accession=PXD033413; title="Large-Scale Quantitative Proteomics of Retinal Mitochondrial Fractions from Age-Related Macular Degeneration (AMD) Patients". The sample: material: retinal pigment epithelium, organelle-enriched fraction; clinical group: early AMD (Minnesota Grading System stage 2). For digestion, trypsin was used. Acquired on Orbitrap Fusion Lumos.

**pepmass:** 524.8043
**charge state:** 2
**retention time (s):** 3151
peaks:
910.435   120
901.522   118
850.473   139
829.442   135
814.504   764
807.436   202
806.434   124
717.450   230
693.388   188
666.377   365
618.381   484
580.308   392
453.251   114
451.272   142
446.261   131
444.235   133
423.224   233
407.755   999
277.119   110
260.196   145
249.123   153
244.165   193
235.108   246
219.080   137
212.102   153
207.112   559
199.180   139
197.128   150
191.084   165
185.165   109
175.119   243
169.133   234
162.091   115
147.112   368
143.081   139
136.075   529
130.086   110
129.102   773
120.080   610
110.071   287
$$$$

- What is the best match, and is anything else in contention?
    FSPVTELKK, probability 99%

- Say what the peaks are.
  imm(F) 120.080
y(1)-H2O 129.102
y(1)-NH3 130.086
y(1) 147.112
int(PV-CO) 169.133
int(PV) 197.128
a(2) 207.112
b(2) 235.108
y(7)²⁺ 407.755
y(8)²⁺ 451.272
y(5) 618.381
y(6) 717.450
y(7) 814.504